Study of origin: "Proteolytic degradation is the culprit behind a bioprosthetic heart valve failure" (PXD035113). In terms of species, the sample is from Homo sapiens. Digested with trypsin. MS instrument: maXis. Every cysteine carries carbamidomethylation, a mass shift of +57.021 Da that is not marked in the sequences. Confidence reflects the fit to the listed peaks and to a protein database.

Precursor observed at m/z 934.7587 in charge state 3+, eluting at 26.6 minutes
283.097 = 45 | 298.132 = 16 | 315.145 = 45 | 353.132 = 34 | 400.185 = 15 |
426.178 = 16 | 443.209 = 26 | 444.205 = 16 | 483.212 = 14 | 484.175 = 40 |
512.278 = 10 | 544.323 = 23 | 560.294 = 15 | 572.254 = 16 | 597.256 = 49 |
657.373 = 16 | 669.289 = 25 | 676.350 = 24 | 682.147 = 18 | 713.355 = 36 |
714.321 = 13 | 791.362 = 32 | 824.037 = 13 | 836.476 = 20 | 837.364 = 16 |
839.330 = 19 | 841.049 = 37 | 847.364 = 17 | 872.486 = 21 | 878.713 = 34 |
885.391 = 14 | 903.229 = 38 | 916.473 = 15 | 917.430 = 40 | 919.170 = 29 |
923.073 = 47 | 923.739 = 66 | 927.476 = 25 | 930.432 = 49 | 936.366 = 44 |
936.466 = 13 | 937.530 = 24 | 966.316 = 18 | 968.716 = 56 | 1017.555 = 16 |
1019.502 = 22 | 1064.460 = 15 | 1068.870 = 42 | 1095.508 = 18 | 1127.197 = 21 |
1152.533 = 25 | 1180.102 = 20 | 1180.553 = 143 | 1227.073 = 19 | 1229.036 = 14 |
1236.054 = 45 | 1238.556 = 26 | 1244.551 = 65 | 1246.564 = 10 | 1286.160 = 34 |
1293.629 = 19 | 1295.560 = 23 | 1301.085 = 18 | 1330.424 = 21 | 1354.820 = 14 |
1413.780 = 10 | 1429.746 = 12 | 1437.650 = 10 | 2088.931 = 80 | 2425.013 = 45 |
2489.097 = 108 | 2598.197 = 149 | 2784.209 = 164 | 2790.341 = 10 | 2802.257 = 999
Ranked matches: {"WQEGNVFSCSVMHEALHNHYTQK": 0.50}
Matched peaks: b2+ 315.145, b3-H2O+ 426.178, b4-NH3+ 484.175, y5+ 676.350, b6+ 714.321, y21-NH3++ 1236.054, y21++ 1244.551, y17+ 2088.931, y22-H2O+ 2598.197, precursor+ 2802.257